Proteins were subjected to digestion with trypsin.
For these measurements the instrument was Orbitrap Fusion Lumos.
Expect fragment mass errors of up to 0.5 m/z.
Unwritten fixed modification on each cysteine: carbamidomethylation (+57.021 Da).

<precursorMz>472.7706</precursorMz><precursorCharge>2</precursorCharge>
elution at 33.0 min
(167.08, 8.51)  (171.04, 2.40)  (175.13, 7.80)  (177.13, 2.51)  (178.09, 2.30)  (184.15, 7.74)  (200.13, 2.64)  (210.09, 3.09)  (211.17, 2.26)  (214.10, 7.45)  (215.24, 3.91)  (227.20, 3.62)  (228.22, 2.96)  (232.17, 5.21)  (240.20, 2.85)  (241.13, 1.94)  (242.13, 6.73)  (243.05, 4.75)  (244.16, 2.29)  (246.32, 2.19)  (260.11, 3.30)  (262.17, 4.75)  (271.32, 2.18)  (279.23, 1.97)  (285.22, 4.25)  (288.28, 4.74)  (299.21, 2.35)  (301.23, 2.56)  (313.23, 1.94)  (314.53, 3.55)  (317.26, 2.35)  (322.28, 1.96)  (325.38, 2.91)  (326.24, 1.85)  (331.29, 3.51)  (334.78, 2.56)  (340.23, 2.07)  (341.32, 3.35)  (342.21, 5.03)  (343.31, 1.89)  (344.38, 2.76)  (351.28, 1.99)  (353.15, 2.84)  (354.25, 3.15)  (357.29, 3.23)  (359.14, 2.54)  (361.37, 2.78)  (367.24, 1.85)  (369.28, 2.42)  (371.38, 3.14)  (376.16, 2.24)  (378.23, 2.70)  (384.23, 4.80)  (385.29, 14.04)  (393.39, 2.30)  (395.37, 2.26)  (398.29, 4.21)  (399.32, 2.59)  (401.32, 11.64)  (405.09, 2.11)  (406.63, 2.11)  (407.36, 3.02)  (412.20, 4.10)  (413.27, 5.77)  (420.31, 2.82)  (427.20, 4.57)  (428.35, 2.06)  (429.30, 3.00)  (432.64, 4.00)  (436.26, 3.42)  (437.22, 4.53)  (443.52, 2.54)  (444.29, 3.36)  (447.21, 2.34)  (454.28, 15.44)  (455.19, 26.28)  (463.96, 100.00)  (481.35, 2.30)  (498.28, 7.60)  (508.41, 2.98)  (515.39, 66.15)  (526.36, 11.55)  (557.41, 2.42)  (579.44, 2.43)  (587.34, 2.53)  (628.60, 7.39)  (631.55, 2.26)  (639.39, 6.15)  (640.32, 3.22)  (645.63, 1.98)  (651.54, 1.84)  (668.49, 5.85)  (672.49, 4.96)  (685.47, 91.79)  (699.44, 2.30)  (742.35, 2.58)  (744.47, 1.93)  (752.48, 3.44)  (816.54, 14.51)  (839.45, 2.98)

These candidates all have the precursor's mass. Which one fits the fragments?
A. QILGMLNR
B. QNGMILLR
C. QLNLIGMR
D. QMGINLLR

QMGINLLR, option D.

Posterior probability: 0.99
Fragment assignments: [(175.13, "y1"), (232.17, "a2"), (242.13, "b2-H2O"), (260.11, "b2"), (288.28, "y2"), (299.21, "b3-H2O"), (317.26, "b3"), (401.32, "y3"), (412.20, "b4-H2O"), (413.27, "b4-NH3"), (463.96, "parent-H2O++"), (515.39, "y4"), (526.36, "b5-H2O"), (639.39, "b6-H2O"), (668.49, "y6-NH3"), (685.47, "y6"), (752.48, "b7-H2O"), (816.54, "y7")]